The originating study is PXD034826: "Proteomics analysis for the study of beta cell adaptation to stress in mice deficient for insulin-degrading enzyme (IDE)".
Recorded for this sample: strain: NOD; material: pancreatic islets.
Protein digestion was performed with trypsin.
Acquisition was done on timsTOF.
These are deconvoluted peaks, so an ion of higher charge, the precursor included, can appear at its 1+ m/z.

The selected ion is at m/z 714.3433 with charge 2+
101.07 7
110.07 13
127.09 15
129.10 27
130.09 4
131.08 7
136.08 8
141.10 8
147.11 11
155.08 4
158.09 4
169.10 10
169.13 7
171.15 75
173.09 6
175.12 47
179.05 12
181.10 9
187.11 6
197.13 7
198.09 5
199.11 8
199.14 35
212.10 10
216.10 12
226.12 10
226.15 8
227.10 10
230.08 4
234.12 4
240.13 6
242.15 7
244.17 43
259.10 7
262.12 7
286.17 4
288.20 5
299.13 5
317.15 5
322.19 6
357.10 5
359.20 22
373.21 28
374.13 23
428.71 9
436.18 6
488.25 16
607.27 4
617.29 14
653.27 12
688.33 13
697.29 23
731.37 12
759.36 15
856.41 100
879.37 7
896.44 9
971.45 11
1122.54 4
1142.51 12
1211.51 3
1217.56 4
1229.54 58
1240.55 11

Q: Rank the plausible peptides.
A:
1) VVSGNDPAAEEPSR [0.99]

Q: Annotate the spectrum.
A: 175.12 (y1), 359.20 (y3), 488.25 (y4), 617.29 (y5), 688.33 (y6), 759.36 (y7), 856.41 (y8), 428.71 (y8^2), 971.45 (y9), 1142.51 (y11), 1229.54 (y12), 199.14 (b2), 286.17 (b3), 158.09 (y1-NH3), 171.15 (a2), 141.10 (internal PA-CO), 169.10 (internal PA), 187.11 (internal VS), 199.11 (internal EP-CO), 227.10 (internal EP), 230.08 (internal ND), 240.13 (internal PAA), 259.10 (internal SGN), 374.13 (internal SGND)

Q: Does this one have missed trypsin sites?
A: No missed sites.

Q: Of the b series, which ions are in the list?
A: b2 and b3.

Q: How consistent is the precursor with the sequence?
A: Theoretical m/z = 714.3417, thus error = +2.2 ppm.

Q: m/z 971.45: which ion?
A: Peak m/z 971.45 -> y9: the last 9 residues (DPAAEEPSR), charge 1+.